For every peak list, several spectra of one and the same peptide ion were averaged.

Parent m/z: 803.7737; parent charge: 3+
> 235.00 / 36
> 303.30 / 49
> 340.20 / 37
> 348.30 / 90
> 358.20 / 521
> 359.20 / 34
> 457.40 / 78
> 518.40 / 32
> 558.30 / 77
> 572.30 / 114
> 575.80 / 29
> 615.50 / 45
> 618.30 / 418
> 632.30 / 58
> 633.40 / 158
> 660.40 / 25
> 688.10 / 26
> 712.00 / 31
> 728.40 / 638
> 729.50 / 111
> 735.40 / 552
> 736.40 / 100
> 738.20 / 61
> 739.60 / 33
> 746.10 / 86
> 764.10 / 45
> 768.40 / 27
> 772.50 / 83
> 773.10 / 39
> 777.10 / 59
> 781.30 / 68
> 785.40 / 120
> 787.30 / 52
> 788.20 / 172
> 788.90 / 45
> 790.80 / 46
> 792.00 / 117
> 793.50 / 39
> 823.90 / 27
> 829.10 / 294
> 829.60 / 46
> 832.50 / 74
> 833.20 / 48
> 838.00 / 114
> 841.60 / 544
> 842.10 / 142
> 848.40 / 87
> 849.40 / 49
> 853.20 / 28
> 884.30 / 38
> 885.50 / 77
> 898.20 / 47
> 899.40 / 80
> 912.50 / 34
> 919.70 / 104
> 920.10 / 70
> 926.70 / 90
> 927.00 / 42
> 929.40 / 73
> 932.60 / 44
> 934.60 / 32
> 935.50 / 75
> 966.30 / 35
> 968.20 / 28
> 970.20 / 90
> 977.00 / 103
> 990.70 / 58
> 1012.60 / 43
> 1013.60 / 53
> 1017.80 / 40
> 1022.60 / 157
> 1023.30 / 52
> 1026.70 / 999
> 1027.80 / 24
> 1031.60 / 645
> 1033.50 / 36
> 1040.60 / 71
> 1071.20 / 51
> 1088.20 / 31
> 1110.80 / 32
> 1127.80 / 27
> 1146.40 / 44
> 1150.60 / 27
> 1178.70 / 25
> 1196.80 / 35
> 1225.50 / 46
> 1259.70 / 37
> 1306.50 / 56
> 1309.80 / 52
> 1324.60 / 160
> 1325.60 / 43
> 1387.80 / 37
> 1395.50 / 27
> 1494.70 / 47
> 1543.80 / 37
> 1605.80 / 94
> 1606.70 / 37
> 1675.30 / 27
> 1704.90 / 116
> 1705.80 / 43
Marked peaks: {"358.20": "y_4", "457.40": "y_5 +V", "572.30": "y_6 +D", "735.40": "y_7 +Y", "848.40": "y_8 +I", "935.50": "y_9 +S", "1022.60": "y_10 +S", "1150.60": "y_11 +Q", "575.80": "y_11(2+)", "632.30": "y_12(2+) +L", "739.60": "y_14(2+) +TL", "841.60": "y_16(2+) +GF", "898.20": "y_17(2+) +I", "926.70": "y_18(2+) +G", "1031.60": "y_20(2+) +PI", "1088.20": "y_21(2+) +I", "348.30": "b_3 +YAI", "558.30": "b_5 +PI", "728.40": "b_7 +GI", "785.40": "b_8 +G", "932.60": "b_9 +F", "1033.50": "b_10 +T", "1259.70": "b_12 +LL", "1387.80": "b_13 +Q", "838.00": "b_16(2+) +SSI", "919.70": "b_17(2+) +Y", "977.00": "b_18(2+) +D", "1026.70": "b_19(2+) +V", "340.20": "y_4-H2O", "1543.80": "b_15-H2O", "772.50": "b_15-H2O(2+)", "829.10": "b_16-H2O(2+)", "359.20": "y_4 M+1", "729.50": "b_7 M+1", "736.40": "y_7 M+1", "849.40": "y_8 M+1"}
Ranking:
- YAIPIGIGFTLLQSSIYDVPGGK - 99%
Theoretical neutral mass: 2408.2991 Da; Stretches of unproven order: Y1-A2, P4-I5, P20-K23

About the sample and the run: The biological source of the sample is Schizosaccharomyces pombe. Fragmentation mode: CID. MS2 resolution: low (0.5 m/z tolerance).